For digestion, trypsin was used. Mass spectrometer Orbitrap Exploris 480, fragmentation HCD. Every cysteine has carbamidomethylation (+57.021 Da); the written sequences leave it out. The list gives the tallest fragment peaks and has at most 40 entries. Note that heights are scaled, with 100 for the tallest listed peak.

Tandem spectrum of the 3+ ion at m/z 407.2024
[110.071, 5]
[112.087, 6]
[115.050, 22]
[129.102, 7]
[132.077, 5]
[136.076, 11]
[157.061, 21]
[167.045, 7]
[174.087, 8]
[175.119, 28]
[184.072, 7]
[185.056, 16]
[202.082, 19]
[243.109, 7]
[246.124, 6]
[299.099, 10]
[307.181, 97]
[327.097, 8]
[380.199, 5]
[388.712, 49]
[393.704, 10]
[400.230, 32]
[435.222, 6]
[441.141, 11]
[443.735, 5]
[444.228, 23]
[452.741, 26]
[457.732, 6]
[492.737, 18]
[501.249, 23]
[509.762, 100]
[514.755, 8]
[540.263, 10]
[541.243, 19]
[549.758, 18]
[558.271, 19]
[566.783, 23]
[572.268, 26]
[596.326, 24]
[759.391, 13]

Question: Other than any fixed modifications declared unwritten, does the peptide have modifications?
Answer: None to report.

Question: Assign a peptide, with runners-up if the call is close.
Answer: SNNQYGRPQR (confidence 0.99)

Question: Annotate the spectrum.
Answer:
- 112.087: Imm-R-NH3
- 136.076: Imm-Y
- 174.087: a2+
- 175.119: y1+
- 184.072: b2-H2O+
- 185.056: b2-NH3+
- 202.082: b2+
- 243.109: int(NQ)
- 299.099: b3-NH3+
- 307.181: y5++
- 380.199: y6-NH3++
- 388.712: y6++
- 400.230: y3+
- 444.228: y7-NH3++
- 452.741: y7++
- 501.249: y8-NH3++
- 509.762: y8++
- 558.271: y9-NH3++
- 566.783: y9++
- 596.326: y5-NH3+
- 759.391: y6-NH3+

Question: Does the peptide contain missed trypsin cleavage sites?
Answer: No site was missed.